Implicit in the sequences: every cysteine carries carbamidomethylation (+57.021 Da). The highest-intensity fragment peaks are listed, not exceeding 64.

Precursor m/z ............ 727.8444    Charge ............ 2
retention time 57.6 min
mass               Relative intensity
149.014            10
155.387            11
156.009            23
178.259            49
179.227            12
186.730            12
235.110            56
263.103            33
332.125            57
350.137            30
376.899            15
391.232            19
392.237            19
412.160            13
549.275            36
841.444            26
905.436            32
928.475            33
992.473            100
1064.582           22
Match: DFSISGGELGPTM(ox)K
Match confidence: 0.90
Mass error: -1.1 ppm
Explained intensity: 66%
Cleavages seen: 5 of 13
Measured neutral mass: 1453.674 Da
Order not shown by the fragments: D1-F2, G6-L9, G10-K14
Peak assignments: 549.28 -> y(5), 905.44 -> y(9), 992.47 -> y(10), 263.10 -> b(2), 350.14 -> b(3), 841.44 -> y(9)-64, 928.48 -> y(10)-64, 332.13 -> b(3)-18, 235.11 -> a(2)

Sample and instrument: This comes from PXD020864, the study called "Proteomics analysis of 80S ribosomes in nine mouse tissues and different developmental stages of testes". organism=Mus musculus. The study profiles the protein composition of 80S monosomes purified from nine adult mouse tissues to look for tissue-specific ribosome heterogeneity. It also profiles testes at 1, 2, 3 and 4 weeks after birth to follow ribosome composition during testis development. Sample conditions: material: testis; time: 4 weeks postnatal; extract: 80S ribosome (monosome) proteins. Peptides were generated by digestion with trypsin. How were the spectra acquired? On Orbitrap Fusion Lumos, using HCD.